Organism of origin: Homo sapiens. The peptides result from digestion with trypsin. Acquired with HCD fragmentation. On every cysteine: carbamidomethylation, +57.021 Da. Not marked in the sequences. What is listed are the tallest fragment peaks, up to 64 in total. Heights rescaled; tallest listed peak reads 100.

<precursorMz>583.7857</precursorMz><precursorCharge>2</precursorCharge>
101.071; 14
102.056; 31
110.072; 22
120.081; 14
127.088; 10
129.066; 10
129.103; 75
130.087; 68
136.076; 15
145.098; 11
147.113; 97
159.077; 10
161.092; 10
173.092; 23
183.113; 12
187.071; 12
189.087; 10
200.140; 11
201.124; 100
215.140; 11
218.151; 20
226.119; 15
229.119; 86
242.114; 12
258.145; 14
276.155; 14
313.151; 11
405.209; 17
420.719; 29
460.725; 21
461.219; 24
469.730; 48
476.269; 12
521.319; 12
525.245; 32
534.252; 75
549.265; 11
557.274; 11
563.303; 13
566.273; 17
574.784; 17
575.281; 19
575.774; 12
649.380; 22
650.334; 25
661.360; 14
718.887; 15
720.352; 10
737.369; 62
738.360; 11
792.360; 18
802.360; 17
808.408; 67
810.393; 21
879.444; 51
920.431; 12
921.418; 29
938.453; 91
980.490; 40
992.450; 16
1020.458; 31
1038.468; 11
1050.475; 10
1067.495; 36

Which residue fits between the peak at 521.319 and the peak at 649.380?
The two peaks differ by 128.061; this matches glutamine (Q), residue mass 128.059.

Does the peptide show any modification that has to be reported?
No.

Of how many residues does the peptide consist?
Its length is 9 residues.

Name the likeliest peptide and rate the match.
1) VEECQRFAK (prob. 0.99)

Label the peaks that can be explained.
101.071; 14 [immonium Q]
102.056; 31 [immonium E]
110.072; 22 [?]
120.081; 14 [immonium F]
127.088; 10 [?]
129.066; 10 [?]
129.103; 75 [y1-H2O]
130.087; 68 [y1-NH3]
136.076; 15 [?]
145.098; 11 [?]
147.113; 97 [y1]
159.077; 10 [?]
161.092; 10 [?]
173.092; 23 [?]
183.113; 12 [?]
187.071; 12 [?]
189.087; 10 [?]
200.140; 11 [y2-H2O]
201.124; 100 [a2]
215.140; 11 [?]
218.151; 20 [y2]
226.119; 15 [?]
229.119; 86 [b2]
242.114; 12 [?]
258.145; 14 [?]
276.155; 14 [?]
313.151; 11 [?]
405.209; 17 [y6++]
420.719; 29 [?]
460.725; 21 [y7-H2O++]
461.219; 24 [y7-NH3++]
469.730; 48 [y7++]
476.269; 12 [?]
521.319; 12 [y4]
525.245; 32 [y8-H2O++]
534.252; 75 [y8++]
549.265; 11 [?]
557.274; 11 [?]
563.303; 13 [?]
566.273; 17 [?]
574.784; 17 [parent-H2O++]
575.281; 19 [parent-H2O++ M+1]
575.774; 12 [?]
649.380; 22 [y5]
650.334; 25 [?]
661.360; 14 [?]
718.887; 15 [?]
720.352; 10 [?]
737.369; 62 [?]
738.360; 11 [?]
792.360; 18 [?]
802.360; 17 [b6]
808.408; 67 [?]
810.393; 21 [?]
879.444; 51 [?]
920.431; 12 [?]
921.418; 29 [?]
938.453; 91 [y7]
980.490; 40 [?]
992.450; 16 [?]
1020.458; 31 [b8]
1038.468; 11 [?]
1050.475; 10 [y8-NH3]
1067.495; 36 [y8]

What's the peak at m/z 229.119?
The peak at m/z 229.119 comes from b2, that is, the first 2 residues (VE), charge 1+.

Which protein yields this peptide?
Plectin (PLEC, Q15149), residues 1402 to 1410.